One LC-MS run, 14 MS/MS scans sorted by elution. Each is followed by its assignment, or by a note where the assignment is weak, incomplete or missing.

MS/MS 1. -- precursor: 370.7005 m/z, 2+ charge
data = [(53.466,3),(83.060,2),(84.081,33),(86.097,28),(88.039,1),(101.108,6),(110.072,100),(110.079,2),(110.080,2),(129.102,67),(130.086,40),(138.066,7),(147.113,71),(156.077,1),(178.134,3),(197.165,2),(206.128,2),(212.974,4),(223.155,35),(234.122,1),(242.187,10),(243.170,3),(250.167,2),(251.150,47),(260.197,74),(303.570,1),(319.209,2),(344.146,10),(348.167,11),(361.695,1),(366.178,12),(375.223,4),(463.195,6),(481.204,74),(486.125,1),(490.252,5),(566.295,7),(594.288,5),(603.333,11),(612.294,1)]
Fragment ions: none
Peptide matches: unknown

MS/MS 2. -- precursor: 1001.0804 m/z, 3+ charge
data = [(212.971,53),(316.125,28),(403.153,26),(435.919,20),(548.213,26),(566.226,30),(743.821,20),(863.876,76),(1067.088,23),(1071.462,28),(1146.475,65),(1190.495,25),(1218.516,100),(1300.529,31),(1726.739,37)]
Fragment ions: 1071.462 = y12; 1726.739 = y19; 863.876 = y19 2+; 1146.475 = y25 2+; 1218.516 = y27 2+ +GS; 316.125 = b4; 403.153 = b5 +S; 566.226 = b6 +Y; 548.213 = b6-H2O
Peptide matches:
* SGGNSYGSGGSSYNPGSHGGYGGSGGSSSYQGK 60%

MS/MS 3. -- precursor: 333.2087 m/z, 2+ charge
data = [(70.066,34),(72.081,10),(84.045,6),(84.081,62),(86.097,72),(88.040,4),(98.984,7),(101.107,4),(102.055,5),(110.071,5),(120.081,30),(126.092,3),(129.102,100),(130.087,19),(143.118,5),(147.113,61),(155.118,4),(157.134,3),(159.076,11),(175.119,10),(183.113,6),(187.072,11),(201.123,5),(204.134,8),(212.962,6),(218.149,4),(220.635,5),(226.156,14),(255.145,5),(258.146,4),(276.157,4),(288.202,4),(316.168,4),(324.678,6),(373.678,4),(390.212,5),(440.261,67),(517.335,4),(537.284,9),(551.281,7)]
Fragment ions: none
Peptide matches: unknown

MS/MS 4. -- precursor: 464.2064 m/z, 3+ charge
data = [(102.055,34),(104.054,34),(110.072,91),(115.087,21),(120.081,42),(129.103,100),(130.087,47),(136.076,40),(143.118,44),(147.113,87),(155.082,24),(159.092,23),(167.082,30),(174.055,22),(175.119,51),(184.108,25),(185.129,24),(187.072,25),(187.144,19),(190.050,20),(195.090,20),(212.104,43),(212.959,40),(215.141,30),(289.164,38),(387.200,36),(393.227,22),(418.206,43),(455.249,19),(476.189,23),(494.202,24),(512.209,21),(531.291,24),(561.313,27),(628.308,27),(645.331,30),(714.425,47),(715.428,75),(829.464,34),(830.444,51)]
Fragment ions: none
Peptide matches: none found

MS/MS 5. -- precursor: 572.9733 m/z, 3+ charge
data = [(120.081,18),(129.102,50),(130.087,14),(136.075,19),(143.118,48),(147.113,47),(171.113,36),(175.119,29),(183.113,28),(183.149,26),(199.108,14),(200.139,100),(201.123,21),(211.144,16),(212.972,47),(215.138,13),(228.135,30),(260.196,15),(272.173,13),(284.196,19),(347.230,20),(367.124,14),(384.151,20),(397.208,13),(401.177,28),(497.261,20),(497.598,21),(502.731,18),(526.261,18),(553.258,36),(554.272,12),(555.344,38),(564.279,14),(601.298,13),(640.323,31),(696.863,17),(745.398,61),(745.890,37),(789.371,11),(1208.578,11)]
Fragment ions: none
Peptide matches: no peptide assigned

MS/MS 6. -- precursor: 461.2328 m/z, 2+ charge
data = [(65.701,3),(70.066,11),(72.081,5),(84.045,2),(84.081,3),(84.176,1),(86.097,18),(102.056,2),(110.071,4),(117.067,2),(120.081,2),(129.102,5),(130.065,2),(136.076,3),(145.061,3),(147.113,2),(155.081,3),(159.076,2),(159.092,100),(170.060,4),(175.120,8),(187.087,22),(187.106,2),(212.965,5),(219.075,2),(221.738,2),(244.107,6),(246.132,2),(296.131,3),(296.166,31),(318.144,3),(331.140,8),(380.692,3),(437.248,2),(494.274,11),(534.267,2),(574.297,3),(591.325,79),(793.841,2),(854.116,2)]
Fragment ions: 175.120 = y1 +R; 437.248 = y3 +VY; 494.274 = y4 +G; 591.325 = y5 +P; 296.166 = y5 2+; 331.140 = b3 +GC[Propionamide]V; 574.297 = y5-NH3; 155.081 = internal PG; 70.066 = Imm-P; 72.081 = Imm-V; 136.076 = Imm-Y
Peptide matches:
* GC[Propionamide]VPGVYR 55%

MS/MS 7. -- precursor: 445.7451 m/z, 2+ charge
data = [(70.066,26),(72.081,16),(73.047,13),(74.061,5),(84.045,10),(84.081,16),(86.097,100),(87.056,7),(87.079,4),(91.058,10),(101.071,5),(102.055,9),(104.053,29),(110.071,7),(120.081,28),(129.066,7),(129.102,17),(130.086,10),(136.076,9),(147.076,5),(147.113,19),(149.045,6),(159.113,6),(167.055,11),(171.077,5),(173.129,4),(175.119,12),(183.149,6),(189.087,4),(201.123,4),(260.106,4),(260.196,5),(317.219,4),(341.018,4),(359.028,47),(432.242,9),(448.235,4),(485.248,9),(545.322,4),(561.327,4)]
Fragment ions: none
Peptide matches: not identified

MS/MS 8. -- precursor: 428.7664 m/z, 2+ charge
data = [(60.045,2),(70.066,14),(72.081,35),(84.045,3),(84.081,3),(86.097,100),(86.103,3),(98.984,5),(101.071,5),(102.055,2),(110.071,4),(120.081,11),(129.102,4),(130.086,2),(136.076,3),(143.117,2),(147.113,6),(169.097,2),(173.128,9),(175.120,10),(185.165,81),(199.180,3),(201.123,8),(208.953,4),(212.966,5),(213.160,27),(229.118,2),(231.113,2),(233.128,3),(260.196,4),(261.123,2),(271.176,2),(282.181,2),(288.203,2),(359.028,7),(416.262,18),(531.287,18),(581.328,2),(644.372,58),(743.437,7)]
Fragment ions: 175.120 = y1 +R; 288.203 = y2 +L; 416.262 = y3 +Q; 531.287 = y4 +D; 644.372 = y5 +L; 743.437 = y6 +V; 213.160 = b2 +LV; 271.176 = y2-NH3; 185.165 = a2; 201.123 = internal LD-CO; 229.118 = internal LD; 72.081 = Imm-V; 84.045 = Imm-Q-NH3; 86.097 = Imm-L/I; 101.071 = Imm-Q
Peptide matches:
* LVLDQLR 95%
Calculated monoisotopic mass: 855.5178 Da | Precursor error: +0.5 ppm | Matched intensity: 78% | Order not shown by the fragments: none

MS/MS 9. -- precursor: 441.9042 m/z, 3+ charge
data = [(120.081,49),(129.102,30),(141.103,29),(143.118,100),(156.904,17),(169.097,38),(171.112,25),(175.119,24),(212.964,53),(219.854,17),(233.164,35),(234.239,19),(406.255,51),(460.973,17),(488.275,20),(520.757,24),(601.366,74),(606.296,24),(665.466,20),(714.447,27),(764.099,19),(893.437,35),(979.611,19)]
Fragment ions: none
Peptide matches: unidentified

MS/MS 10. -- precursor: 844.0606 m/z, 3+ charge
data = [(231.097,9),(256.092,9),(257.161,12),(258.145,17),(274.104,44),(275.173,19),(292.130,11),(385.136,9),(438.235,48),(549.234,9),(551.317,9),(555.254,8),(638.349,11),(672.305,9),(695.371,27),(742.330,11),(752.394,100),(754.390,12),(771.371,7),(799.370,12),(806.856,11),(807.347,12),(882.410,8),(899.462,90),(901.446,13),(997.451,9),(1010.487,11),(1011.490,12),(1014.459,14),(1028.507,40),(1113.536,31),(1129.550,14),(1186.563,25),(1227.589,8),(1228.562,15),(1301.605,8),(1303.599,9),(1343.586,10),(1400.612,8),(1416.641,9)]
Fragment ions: none
Peptide matches: unidentified

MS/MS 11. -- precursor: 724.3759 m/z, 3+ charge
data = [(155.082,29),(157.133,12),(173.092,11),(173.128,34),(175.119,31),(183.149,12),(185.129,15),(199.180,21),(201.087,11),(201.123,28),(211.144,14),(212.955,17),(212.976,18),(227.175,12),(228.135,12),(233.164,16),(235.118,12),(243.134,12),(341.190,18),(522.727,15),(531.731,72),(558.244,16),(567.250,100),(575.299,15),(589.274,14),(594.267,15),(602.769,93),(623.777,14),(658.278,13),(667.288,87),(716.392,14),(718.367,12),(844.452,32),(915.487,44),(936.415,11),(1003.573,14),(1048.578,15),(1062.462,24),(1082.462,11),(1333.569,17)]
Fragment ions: none
Peptide matches: none found

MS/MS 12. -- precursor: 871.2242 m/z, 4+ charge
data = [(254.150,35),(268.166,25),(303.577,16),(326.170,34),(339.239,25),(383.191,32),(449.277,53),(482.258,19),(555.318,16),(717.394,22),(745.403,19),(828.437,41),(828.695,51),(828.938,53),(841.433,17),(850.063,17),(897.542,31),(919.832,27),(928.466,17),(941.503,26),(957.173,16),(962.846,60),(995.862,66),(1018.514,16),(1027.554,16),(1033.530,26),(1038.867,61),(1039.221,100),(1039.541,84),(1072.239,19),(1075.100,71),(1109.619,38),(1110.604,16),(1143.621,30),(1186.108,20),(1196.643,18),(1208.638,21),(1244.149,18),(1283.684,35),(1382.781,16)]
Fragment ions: none
Peptide matches: none found

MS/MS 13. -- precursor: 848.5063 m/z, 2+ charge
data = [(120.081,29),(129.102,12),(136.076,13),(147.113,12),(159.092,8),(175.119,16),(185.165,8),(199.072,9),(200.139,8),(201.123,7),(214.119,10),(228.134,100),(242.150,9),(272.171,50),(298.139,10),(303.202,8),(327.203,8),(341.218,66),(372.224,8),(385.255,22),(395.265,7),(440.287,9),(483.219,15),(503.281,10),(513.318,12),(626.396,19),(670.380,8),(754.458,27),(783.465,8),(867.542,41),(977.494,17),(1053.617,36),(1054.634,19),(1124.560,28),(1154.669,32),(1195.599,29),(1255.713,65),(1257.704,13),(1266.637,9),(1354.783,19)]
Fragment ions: none
Peptide matches: no reliable match
A peptide near this m/z would explain some peaks: LNLVTTWLQLQIPR (2+, m/z 848.00): 175.119 = y1; 228.134 = b2; 272.171 = y2; 341.218 = b3; 385.255 = y3; 440.287 = b4; 513.318 = y4; 626.396 = y5; 754.458 = y6; 867.542 = y7; 1053.617 = y8; 1154.669 = y9; 1255.713 = y10; 1354.783 = y11

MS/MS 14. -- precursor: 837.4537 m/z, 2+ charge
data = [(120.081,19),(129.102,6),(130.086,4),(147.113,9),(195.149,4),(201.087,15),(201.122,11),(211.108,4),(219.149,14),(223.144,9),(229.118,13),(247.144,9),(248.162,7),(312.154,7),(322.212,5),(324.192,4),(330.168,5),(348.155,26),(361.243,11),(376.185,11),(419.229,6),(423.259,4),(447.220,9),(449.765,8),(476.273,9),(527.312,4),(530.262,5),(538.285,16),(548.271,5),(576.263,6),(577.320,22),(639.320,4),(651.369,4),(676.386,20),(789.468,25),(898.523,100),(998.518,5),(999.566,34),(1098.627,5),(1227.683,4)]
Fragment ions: none
Peptide matches: no confident match

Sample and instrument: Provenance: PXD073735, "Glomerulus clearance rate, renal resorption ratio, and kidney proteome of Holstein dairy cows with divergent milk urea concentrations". Organism of origin: Bos taurus. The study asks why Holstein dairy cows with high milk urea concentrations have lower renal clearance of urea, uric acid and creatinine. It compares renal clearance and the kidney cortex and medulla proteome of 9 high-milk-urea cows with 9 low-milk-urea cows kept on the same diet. Recorded for this sample: strain: German Holstein; material: kidney cortex and medulla; medium: total mixed ration, 15% crude protein. Digestion enzyme: trypsin. Note that the instrument was Q Exactive HF.